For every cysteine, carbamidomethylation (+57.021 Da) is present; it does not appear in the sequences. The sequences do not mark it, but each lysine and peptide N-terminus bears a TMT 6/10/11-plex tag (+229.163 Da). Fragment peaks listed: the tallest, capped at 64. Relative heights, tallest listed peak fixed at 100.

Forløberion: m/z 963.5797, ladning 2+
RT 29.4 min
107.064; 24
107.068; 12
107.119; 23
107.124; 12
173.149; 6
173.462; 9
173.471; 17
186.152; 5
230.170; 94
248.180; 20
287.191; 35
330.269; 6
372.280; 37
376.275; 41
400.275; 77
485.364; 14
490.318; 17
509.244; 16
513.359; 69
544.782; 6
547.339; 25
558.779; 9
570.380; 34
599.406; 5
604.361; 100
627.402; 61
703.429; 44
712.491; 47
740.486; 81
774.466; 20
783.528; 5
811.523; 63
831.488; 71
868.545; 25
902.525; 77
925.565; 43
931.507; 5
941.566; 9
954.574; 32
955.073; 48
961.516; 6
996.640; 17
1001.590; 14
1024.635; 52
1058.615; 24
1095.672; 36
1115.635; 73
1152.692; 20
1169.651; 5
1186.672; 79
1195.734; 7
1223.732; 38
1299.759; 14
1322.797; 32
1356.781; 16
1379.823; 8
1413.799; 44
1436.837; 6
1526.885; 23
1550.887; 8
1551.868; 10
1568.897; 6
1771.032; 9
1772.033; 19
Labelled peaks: 376.28 is y1 +K; 490.32 is y2 +N; 547.34 is y3 +G; 604.36 is y4 +G; 703.43 is y5 +V; 774.47 is y6 +A; 831.49 is y7 +G; 902.53 is y8 +A; 1001.59 is y9 +V; 1058.62 is y10 +G; 1115.64 is y11 +G; 1186.67 is y12 +A; 1299.76 is y13 +I; 1356.78 is y14 +G; 1413.80 is y15 +G; 1526.89 is y16 +L; 287.19 is b1 +G; 400.28 is b2 +I; 513.36 is b3 +L; 570.38 is b4 +G; 627.40 is b5 +G; 740.49 is b6 +I; 811.52 is b7 +A; 868.55 is b8 +G; 925.57 is b9 +G; 1024.64 is b10 +V; 1095.67 is b11 +A; 1152.69 is b12 +G; 1223.73 is b13 +A; 1322.80 is b14 +V; 1379.82 is b15 +G; 1436.84 is b16 +G; 1550.89 is b17 +N; 1169.65 is y12-NH3; 372.28 is a2; 485.36 is a3; 599.41 is a5; 712.49 is a6; 783.53 is a7; 996.64 is a10; 1195.73 is a13; 954.57 is precursor-H2O 2+; 955.07 is precursor-NH3 2+; 230.17 is tag ion
Top hit: GILGGIAGGVAGAVGGNK
Confidence: 99%
Alternatives: none
Chemical formula: C79[13C]8H150N22[15N]2O24 | Calculated mass: 1925.1464 Da | Error: -0.8 ppm | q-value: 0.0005 | Source protein: LysM domain-containing protein (CTHT_0025200, G0S5W8) | Location: 45-62 | Neutral mass: 1925.145 Da

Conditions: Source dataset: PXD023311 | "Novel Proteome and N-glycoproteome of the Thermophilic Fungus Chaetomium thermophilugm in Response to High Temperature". The sample derives from Thermochaetoides thermophila. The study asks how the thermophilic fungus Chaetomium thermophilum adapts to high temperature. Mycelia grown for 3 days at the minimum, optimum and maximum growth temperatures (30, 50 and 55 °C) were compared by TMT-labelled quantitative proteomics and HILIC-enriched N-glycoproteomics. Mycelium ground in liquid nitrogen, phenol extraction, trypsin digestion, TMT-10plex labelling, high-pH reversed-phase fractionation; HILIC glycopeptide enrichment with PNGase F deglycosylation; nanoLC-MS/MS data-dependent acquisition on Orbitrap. Experimental condition: strain: CGMCC 3.17990; material: mycelium; medium: CCM medium; time: 3 days growth; temperature: 30, 50 and 55 °C mixed in one TMT set; fraction: 16. Proteolytic enzyme: trypsin. The instrument in this experiment was Q Exactive Plus; ions were fragmented by HCD.